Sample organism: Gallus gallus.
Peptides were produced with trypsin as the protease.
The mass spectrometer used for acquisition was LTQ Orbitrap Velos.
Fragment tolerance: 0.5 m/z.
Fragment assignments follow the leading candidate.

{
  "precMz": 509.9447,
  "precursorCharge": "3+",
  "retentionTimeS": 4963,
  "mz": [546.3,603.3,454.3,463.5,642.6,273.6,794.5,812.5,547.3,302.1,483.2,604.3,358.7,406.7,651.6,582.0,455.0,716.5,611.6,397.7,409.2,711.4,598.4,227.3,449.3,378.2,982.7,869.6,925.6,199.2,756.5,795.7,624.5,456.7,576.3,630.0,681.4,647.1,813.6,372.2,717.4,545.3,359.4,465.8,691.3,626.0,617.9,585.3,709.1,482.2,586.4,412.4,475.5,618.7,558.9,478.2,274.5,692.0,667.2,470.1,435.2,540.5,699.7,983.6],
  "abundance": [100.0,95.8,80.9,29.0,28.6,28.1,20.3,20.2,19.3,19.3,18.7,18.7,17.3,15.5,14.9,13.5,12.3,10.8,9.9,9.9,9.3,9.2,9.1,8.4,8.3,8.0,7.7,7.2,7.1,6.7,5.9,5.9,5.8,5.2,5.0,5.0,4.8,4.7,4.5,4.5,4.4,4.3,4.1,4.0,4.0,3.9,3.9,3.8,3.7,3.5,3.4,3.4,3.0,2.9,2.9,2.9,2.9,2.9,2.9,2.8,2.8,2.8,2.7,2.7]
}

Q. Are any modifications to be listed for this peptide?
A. Yes (carbamidomethylation on C14).

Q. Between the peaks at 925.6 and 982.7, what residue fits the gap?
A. Delta = 57.1; match: glycine (G) (residue mass 57.0).

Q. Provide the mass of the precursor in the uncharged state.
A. First m/z − 1.00728, then × 3: 1526.812 Da.

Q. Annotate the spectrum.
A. 378.2 y3, 449.3 y4, 546.3 y5, 273.6 y5++, 603.3 y6, 302.1 y6++, 716.5 y7, 358.7 y7++, 409.2 y8++, 465.8 y9++, 558.9 y11++, 651.6 y13++, 227.3 b2, 412.4 b4, 483.2 b5, 598.4 b6, 711.4 b7, 812.5 b8, 406.7 b8++, 925.6 b9, 463.5 b9++, 982.7 b10, 540.5 b11++, 611.6 b13++, 642.6 y13-H2O++, 397.7 b8-H2O++, 454.3 b9-H2O++, 199.2 a2, 547.3 y5 M+1, 604.3 y6 M+1, 717.4 y7 M+1, 813.6 b8 M+1, 983.6 b10 M+1

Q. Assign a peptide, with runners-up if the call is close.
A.
- LINAADLTLGPAAC[Carbamidomethyl]K 0.99

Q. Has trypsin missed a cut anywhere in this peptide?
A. None present.

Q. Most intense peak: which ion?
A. The peak at m/z 546.3 is assigned to y5, which represents the last 5 residues (PAACK), charge 1+.